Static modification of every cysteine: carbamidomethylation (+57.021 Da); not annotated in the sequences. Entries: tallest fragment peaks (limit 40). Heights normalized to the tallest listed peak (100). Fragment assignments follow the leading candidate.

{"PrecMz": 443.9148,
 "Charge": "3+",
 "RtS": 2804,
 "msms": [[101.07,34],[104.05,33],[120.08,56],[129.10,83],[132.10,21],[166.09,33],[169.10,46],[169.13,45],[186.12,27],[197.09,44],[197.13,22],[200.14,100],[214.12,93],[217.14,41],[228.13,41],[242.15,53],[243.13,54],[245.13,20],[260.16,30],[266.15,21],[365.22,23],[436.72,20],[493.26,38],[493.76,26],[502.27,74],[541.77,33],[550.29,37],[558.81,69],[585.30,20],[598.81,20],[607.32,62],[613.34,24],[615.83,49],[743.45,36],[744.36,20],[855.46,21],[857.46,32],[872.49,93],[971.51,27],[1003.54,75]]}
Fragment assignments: 132.10 [y1+], 260.16 [y2+], 743.45 [y6+], 872.49 [y7+], 1003.54 [y8+], 502.27 [y8++], 558.81 [y9++], 615.83 [y10++], 214.12 [b2+], 242.15 [y2-H2O+], 243.13 [y2-NH3+], 855.46 [y7-NH3+], 493.26 [y8-H2O++], 493.76 [y8-NH3++], 607.32 [y10-NH3++], 197.09 [b2-NH3+], 186.12 [a2+], 200.14 [int. AK], 217.14 [int. LM-CO], 228.13 [int. NL], 245.13 [int. LM], 101.07 [imm. Q], 104.05 [imm. M]
ID: VNLMEQRAKQL (99%)
Mods: none; Molecular formula: C56H100N18O17S; Calculated monoisotopic mass: 1328.7235 Da; Matched intensity: 67%; Bonds covered: 7 of 10; Protein match: 1-phosphatidylinositol 4,5-bisphosphate phosphodiesterase beta-1 (PLCB1, Q9NQ66); Residues: 817-827; Residues the ladder does not order: Q6-K9

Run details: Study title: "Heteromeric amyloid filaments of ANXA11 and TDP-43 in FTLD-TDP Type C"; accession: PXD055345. The sample analysed here came from Homo sapiens. The protease here was chymotrypsin. For these measurements the instrument was Q Exactive Plus and fragmentation was done by HCD.